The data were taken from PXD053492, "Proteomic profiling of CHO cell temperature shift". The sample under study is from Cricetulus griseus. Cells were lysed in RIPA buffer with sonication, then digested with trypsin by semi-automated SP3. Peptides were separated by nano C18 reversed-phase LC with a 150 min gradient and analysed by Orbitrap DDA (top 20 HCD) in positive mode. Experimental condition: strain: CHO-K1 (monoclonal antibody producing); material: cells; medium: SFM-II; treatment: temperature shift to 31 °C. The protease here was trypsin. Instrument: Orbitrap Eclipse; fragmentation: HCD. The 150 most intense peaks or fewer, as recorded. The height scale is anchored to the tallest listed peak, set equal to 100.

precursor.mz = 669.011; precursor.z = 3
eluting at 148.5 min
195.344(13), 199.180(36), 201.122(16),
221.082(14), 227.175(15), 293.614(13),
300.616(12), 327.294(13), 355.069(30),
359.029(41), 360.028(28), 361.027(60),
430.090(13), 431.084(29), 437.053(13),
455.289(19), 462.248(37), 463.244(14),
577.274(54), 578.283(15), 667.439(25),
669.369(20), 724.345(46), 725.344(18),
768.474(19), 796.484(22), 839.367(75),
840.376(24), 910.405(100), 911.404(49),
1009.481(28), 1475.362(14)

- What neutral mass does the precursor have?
  2004.011 Da, the result of (m/z minus 1.00728) times 3.

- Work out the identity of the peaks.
    462.248 y4
  577.274 y5
  724.345 y6
  839.367 y7
  910.405 y8
  1009.481 y9
  227.175 b2
  455.289 b4
  796.484 b7
  199.180 a2
  725.344 y6 isotope
  840.376 y7 isotope
  911.404 y8 isotope

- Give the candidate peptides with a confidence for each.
  ILLDLVEEAVADFDACIR
Posterior probability: 0.99

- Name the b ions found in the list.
  b2, b4 and b7.